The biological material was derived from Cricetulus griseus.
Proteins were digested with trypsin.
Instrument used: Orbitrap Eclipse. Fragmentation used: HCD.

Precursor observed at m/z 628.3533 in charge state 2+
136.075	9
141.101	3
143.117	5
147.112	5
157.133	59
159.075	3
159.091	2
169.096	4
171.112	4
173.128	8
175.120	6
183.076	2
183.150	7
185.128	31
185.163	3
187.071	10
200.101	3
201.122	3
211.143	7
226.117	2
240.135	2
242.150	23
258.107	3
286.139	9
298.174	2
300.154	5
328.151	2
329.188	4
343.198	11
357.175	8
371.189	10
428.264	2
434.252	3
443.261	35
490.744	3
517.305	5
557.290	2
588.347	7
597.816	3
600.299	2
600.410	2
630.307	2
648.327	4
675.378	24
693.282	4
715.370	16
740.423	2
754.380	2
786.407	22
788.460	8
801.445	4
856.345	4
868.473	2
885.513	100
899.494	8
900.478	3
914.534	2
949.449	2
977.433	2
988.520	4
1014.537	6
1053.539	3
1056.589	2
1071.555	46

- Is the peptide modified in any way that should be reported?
  No reportable modification.

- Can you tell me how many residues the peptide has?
  Peptide length = 12 residues.

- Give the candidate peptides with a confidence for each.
  - ALGEPLSATQLR (confidence 99%)

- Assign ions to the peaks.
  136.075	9 n/a
141.101	3 n/a
143.117	5 LG-CO internal
147.112	5 n/a
157.133	59 a2
159.075	3 SA internal
159.091	2 n/a
169.096	4 n/a
171.112	4 LG internal
173.128	8 LS-CO internal
175.120	6 y1
183.076	2 n/a
183.150	7 PL-CO internal
185.128	31 b2
185.163	3 n/a
187.071	10 GE internal
200.101	3 n/a
201.122	3 LS internal
211.143	7 PL internal
226.117	2 n/a
240.135	2 n/a
242.150	23 b3
258.107	3 n/a
286.139	9 n/a
298.174	2 PLS internal
300.154	5 LGE internal
328.151	2 n/a
329.188	4 y6-H2O^2
343.198	11 a4
357.175	8 n/a
371.189	10 b4
428.264	2 n/a
434.252	3 y8-H2O^2
443.261	35 y8^2
490.744	3 n/a
517.305	5 y4
557.290	2 n/a
588.347	7 y5
597.816	3 n/a
600.299	2 n/a
600.410	2 n/a
630.307	2 n/a
648.327	4 n/a
675.378	24 y6
693.282	4 n/a
715.370	16 n/a
740.423	2 n/a
754.380	2 n/a
786.407	22 n/a
788.460	8 y7
801.445	4 n/a
856.345	4 n/a
868.473	2 n/a
885.513	100 y8
899.494	8 n/a
900.478	3 n/a
914.534	2 n/a
949.449	2 n/a
977.433	2 n/a
988.520	4 n/a
1014.537	6 n/a
1053.539	3 n/a
1056.589	2 n/a
1071.555	46 n/a

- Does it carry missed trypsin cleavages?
  No site was missed.